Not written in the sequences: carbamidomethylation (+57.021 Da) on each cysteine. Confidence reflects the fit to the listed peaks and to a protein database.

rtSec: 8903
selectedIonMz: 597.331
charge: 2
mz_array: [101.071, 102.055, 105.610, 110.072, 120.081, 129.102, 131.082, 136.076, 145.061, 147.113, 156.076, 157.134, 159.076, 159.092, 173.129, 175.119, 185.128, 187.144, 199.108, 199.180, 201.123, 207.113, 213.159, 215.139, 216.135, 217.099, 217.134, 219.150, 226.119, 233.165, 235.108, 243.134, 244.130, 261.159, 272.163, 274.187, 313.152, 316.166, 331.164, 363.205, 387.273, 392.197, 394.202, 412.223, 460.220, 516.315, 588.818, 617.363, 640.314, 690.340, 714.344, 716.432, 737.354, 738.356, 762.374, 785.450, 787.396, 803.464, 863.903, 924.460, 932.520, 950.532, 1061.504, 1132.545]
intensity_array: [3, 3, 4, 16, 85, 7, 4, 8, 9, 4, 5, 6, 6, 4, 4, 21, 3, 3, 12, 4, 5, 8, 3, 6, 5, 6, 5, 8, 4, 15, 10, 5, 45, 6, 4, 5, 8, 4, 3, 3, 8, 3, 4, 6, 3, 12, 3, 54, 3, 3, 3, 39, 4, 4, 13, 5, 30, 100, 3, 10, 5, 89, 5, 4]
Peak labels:
| m/z | ion |
|---|---|
| 175.119 | y1+ |
| 274.187 | y2+ |
| 387.273 | y3+ |
| 516.315 | y4+ |
| 617.363 | y5+ |
| 716.432 | y6+ |
| 803.464 | y7+ |
| 950.532 | y8+ |
| 145.061 | b2+ |
| 244.130 | b3+ |
| 785.450 | y7-H2O+ |
| 932.520 | y8-H2O+ |
| 226.119 | b3-H2O+ |
| 460.220 | b5-H2O+ |
| 216.135 | a3+ |
| 588.818 | prec-NH3++ |
| 173.129 | int. VT-CO |
| 201.123 | int. VT |
| 207.113 | int. FS-CO |
| 213.159 | int. LV |
| 215.139 | int. EL-CO |
| 217.099 | int. FS-H2O |
| 235.108 | int. FS |
| 243.134 | int. EL |
| 102.055 | imm. E |
| 120.081 | imm. F |
Likeliest peptide: SGVFSVTELVR 99%
Modifications: none; Theoretical neutral mass: 1192.6452 Da; Cleavages seen: 9 of 10; Peptide ends: one end was not made by the enzyme; Order not fixed by the main ion series: S1-G2

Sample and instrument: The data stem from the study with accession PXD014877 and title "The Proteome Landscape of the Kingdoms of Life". The enzyme used for digestion was trypsin. The spectra come from Q Exactive, and fragmentation was by HCD.